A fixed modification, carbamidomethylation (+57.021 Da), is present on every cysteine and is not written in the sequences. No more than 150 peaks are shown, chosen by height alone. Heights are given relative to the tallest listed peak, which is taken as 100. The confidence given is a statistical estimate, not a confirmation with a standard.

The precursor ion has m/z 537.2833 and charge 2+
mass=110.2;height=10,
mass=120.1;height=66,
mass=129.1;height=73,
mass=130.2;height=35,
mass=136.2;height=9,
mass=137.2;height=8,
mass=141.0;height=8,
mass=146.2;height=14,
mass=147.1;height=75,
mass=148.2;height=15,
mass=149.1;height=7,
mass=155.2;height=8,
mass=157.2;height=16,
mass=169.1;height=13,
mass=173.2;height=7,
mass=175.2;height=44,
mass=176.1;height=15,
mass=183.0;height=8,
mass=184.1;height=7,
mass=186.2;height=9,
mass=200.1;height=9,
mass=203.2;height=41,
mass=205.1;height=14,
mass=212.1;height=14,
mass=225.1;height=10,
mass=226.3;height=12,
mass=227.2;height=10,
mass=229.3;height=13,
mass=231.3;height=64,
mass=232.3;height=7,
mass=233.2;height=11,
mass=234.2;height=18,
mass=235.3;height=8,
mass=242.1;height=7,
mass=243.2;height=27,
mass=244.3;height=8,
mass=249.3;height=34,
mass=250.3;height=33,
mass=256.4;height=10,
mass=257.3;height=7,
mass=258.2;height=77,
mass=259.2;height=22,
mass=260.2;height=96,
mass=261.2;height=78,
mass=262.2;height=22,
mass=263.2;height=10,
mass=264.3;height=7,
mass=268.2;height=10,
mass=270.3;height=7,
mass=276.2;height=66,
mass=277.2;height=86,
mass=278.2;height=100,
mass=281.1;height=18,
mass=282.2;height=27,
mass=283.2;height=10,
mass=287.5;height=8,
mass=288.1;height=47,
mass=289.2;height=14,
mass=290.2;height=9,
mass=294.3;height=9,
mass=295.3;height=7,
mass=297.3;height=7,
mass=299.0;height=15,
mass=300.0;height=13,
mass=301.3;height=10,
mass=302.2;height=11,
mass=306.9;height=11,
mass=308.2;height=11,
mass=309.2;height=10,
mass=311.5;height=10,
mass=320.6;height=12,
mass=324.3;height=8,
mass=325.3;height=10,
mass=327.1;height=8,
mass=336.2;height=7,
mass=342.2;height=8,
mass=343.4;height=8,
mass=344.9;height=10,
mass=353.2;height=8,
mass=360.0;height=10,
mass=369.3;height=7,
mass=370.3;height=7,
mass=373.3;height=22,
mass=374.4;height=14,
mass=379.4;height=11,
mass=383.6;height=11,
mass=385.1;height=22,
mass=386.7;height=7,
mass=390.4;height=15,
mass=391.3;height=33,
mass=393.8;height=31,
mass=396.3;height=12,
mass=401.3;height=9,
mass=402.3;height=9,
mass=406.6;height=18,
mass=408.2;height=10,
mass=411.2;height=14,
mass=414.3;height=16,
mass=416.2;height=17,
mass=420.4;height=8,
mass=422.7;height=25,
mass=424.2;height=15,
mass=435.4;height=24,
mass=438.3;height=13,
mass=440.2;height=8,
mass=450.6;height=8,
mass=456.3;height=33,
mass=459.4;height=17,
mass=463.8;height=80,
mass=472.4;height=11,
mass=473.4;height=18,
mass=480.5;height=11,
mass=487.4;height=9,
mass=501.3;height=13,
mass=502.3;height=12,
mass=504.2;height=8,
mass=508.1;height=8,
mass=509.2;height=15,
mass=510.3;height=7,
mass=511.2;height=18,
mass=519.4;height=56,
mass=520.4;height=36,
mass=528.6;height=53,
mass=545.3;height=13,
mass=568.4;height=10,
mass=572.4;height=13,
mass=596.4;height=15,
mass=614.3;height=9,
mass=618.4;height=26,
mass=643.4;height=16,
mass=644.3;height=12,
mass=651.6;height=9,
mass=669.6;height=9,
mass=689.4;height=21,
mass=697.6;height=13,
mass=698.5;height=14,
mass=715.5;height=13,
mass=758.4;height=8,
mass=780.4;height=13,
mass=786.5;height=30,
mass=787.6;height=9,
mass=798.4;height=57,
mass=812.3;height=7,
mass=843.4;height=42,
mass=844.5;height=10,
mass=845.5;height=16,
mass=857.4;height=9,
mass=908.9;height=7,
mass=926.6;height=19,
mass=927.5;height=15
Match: none found
Observed mass: 1072.552 Da

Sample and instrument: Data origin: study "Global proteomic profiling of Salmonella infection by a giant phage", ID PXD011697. Conditions of this sample: organism: Salmonella enterica serovar Typhimurium; material: cells; medium: M9CA medium with glucose. The enzyme used for digestion was trypsin. Source instrument: Orbitrap Fusion Lumos. Fragment tolerance: 0.5 m/z.